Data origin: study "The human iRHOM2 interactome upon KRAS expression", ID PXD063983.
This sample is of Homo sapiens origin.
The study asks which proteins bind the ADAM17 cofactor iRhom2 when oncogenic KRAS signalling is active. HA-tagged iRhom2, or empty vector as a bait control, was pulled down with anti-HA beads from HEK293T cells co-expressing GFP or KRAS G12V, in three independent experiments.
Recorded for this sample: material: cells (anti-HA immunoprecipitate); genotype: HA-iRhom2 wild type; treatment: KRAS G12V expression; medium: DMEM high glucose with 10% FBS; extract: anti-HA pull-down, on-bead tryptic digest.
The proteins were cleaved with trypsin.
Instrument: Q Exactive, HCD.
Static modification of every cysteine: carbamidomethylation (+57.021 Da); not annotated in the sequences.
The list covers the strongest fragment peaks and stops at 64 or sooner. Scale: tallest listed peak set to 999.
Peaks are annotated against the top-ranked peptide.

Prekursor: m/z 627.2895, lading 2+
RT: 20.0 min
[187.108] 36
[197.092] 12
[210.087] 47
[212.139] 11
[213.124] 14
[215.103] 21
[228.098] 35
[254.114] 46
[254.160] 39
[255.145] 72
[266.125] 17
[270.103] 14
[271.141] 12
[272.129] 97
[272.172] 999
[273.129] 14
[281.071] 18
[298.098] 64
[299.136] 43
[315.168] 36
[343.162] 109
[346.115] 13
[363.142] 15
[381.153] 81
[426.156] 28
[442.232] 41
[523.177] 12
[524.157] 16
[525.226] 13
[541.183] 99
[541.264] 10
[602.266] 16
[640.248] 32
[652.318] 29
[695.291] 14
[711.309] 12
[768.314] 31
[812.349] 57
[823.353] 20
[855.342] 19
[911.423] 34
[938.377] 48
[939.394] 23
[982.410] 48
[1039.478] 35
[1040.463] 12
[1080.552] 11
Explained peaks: 272.172 y_2, 652.318 y_5, 812.349 y_6, 911.423 y_7, 1039.478 y_9, 215.103 b_2, 272.129 b_3, 343.162 b_4, 442.232 b_5, 602.266 b_6, 982.410 b_9, 254.160 y_2-H2O, 255.145 y_2-NH3, 197.092 b_2-H2O, 254.114 b_3-H2O, 187.108 a_2, 315.168 a_4, 266.125 internal HQ, 270.103 internal CH-CO, 298.098 internal CH, 381.153 internal HQD, 426.156 internal CHQ, 525.226 internal VCHQ, 541.183 internal CHQD
Putative peptide: [Delta:H(2)C(2)]-TSGAVCHQDPR, probable
Modifications: an acetaldehyde adduct on the N-terminus | Monoisotopic mass: 1252.5619 Da | Precursor error: +2.1 ppm | Intensity explained: 81% | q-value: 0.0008 | From protein: Inactive rhomboid protein 2 (RHBDF2, Q6PJF5) | Position in protein: 544-554 | Species: Homo sapiens | Neutral mass: 1252.564 Da